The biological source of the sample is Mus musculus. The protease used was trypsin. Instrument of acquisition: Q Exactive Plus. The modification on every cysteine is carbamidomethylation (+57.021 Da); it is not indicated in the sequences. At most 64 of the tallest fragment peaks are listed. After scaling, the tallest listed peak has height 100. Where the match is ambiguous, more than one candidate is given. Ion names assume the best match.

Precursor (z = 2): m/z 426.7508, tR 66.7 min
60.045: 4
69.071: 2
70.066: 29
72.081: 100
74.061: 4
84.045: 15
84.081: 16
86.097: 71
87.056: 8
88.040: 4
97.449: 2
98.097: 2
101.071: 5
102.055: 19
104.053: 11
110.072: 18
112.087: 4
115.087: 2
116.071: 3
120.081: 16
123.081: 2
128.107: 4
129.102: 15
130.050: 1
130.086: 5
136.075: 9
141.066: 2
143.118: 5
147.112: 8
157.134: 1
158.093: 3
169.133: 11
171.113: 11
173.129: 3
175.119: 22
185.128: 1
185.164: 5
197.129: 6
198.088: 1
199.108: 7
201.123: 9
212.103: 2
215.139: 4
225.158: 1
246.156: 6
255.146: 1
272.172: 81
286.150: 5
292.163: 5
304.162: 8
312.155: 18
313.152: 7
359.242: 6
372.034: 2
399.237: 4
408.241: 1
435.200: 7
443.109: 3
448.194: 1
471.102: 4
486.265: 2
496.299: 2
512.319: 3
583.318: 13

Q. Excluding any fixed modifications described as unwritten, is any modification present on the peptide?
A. Nope.

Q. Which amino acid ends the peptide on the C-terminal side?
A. R, arginine.

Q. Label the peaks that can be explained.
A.
175.12	y1+
272.17	y2+
486.27	y4+
583.32	y5+
292.16	y5++
171.11	b2+
158.09	y1-NH3+
255.15	y2-NH3+
143.12	a2+
169.13	int VP-CO
197.13	int VP
312.16	int PVD
70.07	immonium P
72.08	immonium V
86.10	immonium L/I
88.04	immonium D
112.09	immonium R-NH3

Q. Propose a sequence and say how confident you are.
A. LGVPVDPR (good, 95%)

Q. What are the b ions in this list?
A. b2.

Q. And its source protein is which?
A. BTB/POZ domain-containing protein KCTD3 (Kctd3, Q8BFX3), residues 179 to 186.

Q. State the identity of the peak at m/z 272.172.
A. The ion y2+ accounts for m/z 272.172: the last 2 residues (PR), charge 1+.